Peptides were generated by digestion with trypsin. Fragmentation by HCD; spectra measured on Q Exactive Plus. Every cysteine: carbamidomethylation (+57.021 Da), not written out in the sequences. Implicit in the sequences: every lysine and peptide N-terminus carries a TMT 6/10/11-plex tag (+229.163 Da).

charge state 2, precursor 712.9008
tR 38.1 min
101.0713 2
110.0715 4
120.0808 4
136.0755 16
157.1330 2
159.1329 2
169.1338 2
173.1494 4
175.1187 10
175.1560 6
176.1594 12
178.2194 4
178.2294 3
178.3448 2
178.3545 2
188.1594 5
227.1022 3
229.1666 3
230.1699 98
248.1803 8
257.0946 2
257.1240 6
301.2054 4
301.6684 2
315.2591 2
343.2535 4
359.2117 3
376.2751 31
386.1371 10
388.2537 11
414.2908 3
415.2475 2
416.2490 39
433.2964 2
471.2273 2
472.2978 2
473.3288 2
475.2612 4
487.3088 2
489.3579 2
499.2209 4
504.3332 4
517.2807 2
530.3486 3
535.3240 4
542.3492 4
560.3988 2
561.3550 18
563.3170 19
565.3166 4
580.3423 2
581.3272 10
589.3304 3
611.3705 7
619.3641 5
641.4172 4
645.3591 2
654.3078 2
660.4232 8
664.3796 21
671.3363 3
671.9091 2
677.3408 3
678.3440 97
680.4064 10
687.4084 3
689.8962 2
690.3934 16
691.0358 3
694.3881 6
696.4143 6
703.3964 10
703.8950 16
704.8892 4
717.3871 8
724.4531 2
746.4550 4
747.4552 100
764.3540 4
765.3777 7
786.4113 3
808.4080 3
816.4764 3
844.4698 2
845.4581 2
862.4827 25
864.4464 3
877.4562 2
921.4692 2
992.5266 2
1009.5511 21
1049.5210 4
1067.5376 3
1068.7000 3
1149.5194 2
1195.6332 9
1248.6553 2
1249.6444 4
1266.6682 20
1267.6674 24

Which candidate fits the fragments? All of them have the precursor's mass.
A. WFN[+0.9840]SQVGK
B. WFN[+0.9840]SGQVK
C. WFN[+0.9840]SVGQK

Option C: WFN[+0.9840]SVGQK. For the b and y ions, the match counts are 11 for A, 10 for B and 14 for C.

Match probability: 99%
Peak labels: y_1 (376.2751), y_2 (504.3332), y_3 (561.3550), y_4 (660.4232), y_5 (747.4552), y_6 (862.4827), y_7 (1009.5511), b_1 (416.2490), b_2 (563.3170), b_3 (678.3440), b_4 (765.3777), b_5 (864.4464), b_6 (921.4692), b_7 (1049.5210), y_2-NH3 (487.3088), y_6-H2O (844.4698), y_6-NH3 (845.4581), y_7-NH3 (992.5266), a_1 (388.2537), a_2 (535.3240), parent-H2O++ (703.8950), immonium Q (101.0713), immonium F (120.0808), whole tag (230.1699)